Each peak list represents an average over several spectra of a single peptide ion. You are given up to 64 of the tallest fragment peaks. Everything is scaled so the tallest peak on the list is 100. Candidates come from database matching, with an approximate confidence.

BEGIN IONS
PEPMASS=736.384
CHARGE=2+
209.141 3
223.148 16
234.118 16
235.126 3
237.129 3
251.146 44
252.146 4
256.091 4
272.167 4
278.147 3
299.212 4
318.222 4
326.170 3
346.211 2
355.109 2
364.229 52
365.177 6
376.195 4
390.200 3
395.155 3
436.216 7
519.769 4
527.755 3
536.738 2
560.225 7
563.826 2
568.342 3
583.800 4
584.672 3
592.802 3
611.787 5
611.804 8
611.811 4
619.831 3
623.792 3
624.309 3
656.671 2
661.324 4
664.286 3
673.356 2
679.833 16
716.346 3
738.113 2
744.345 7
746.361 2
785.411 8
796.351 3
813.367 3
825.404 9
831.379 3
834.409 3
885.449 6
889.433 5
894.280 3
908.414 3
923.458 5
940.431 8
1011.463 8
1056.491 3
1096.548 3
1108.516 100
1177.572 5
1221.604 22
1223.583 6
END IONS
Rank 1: IHIPADEFLASMK - 99%
Modifications: none
Calculated mass: 1470.7541 Da
Backbone bonds with an ion: 10 of 12
Residues the ladder does not order: E7-F8, M12-K13
Fragment assignments:
223.148: a2
251.146: b2
252.146: b2 isotope
278.147: y2
364.229: b3
365.177: y3
390.200: internal-EFL
436.216: y4
560.225: internal-PADEF
679.833: y12^2
825.404: y7
923.458: b8
940.431: y8
1011.463: y9
1108.516: y10
1221.604: y11

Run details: The sample was taken from Zea mays. For these spectra the fragmentation method was CID.